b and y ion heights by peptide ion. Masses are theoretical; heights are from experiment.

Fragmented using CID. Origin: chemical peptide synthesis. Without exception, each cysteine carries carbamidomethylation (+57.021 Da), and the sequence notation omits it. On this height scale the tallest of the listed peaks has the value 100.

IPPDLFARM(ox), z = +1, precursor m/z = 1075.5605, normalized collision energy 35
(536.308, 3) [b5]
(540.260, 3) [y4]
(653.344, 100) [y5]
(683.376, 7) [b6]
(754.413, 6) [b7]
(768.371, 15) [y6]
(865.424, 39) [y7]
(910.515, 96) [b8]
(962.476, 4) [y8]

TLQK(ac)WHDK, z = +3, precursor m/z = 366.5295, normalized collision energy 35
(147.113, 1) [y1]
(215.139, 17) [b2]
(293.143, 2) [y4 2+]
(343.198, 1) [b3]
(378.195, 7) [y5 2+]
(442.225, 100) [y6 2+]
(476.238, 2) [b7 2+]
(498.767, 17) [y7 2+]
(513.303, 1) [b4]
(585.278, 1) [y4]

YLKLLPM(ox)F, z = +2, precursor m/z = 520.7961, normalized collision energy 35
(166.086, 48) [y1]
(277.155, 12) [b2]
(313.122, 4) [y2]
(316.213, 12) [b5 2+]
(364.739, 2) [b6 2+]
(405.250, 2) [b3]
(410.174, 65) [y3]
(438.257, 100) [b7 2+]
(439.264, 26) [y7 2+]
(631.418, 58) [b5]
(636.343, 7) [y5]
(728.471, 14) [b6]
(764.438, 16) [y6]
(875.506, 99) [b7]
(877.522, 2) [y7]

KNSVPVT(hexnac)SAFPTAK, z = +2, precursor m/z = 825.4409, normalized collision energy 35
(243.145, 3) [b2]
(319.198, 1) [y3]
(330.177, 1) [b3]
(416.250, 19) [y4]
(429.246, 21) [b4]
(563.319, 5) [y5]
(625.367, 4) [b6]
(634.356, 2) [y6]
(660.856, 1) [y11 2+]
(721.388, 7) [y7]
(761.393, 2) [y13 2+]
(1025.515, 4) [y8]
(1087.563, 1) [b9]
(1124.583, 1) [y9]
(1221.636, 100) [y10]
(1234.631, 6) [b10]
(1320.705, 4) [y11]
(1407.737, 9) [y12]
(1432.732, 1) [b12]
(1503.769, 2) [b13]
(1521.780, 11) [y13]